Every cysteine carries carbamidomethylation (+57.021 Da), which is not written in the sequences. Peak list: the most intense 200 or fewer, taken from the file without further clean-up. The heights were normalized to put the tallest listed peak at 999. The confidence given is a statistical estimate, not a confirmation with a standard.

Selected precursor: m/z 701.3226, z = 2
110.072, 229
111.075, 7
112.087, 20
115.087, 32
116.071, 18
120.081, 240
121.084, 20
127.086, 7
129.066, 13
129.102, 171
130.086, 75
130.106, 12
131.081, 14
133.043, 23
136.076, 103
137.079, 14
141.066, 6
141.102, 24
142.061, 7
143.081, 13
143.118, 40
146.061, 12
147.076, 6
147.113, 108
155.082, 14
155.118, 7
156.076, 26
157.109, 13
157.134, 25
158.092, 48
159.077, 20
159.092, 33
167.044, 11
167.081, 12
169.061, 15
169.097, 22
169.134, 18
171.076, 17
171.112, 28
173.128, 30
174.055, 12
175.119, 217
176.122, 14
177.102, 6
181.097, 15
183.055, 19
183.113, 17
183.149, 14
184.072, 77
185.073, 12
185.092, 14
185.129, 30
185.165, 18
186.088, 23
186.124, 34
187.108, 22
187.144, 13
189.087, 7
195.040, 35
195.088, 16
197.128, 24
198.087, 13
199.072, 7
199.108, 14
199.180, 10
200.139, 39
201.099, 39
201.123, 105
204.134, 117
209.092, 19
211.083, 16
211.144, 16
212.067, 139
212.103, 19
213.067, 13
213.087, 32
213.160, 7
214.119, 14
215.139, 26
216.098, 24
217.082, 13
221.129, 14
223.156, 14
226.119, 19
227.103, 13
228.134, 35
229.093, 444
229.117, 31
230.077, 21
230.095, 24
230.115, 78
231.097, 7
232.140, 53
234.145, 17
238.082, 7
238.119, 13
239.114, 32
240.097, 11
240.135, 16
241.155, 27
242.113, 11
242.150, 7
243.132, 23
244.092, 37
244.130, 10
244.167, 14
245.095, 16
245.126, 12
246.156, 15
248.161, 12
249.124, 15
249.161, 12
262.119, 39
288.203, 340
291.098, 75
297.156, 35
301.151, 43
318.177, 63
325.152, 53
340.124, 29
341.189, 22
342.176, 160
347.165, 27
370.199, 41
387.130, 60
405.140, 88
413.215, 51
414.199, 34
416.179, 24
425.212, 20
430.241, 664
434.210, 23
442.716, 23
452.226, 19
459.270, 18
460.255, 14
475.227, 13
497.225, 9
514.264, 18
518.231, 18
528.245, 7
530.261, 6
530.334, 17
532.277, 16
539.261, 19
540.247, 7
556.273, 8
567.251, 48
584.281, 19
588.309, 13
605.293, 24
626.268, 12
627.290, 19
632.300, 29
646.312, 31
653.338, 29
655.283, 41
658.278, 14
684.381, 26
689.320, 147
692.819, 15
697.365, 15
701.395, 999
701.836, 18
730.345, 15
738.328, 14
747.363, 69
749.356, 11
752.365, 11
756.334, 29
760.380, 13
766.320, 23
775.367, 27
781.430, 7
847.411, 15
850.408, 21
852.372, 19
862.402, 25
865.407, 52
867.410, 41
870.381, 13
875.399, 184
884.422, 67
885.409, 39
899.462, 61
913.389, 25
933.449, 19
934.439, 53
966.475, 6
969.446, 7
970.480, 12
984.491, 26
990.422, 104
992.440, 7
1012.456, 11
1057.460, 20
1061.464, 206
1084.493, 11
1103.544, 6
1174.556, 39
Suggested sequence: (fo)-DFNLHTNVDNGK (very likely)
PTMs: formylation on the N-terminus | Chemical formula: C59H88N18O22 | Calculated monoisotopic mass: 1400.6321 Da | Error: -1.0 ppm | Backbone bonds with an ion: 10 of 11 | Precursor neutral mass: 1400.631 Da | Order not fixed by the main ion series: D1-F2
Fragment annotation: 147.113 [y1], 204.134 [y2], 318.177 [y3], 532.277 [y5], 646.312 [y6], 747.363 [y7], 884.422 [y8], 442.716 [y8^2], 556.273 [y10^2], 291.098 [b2], 405.140 [b3], 655.283 [b5], 756.334 [b6], 870.381 [b7], 969.446 [b8], 129.102 [y1-H2O], 130.086 [y1-NH3], 186.124 [y2-H2O], 187.108 [y2-NH3], 301.151 [y3-NH3], 416.179 [y4-NH3], 514.264 [y5-H2O], 387.130 [b3-H2O], 738.328 [b6-H2O], 627.290 [a5], 452.226 [internal HTNV], 110.072 [imm. H], 120.081 [imm. F], 111.075 [imm. H+i], 121.084 [imm. F+i], 130.106 [y1-H2O+i]

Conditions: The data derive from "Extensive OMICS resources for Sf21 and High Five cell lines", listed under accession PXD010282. Organisms in this study: Spodoptera frugiperda and Trichoplusia ni. Experimental condition: strain: Sf21; material: cells; extract: tryptic peptides, high pH reversed-phase prefractionated; method: MaxQuant Andromeda peak list, HCD FTMS. The protease here was trypsin. Where isotope peaks gave a fragment's charge, it was converted to its singly charged m/z.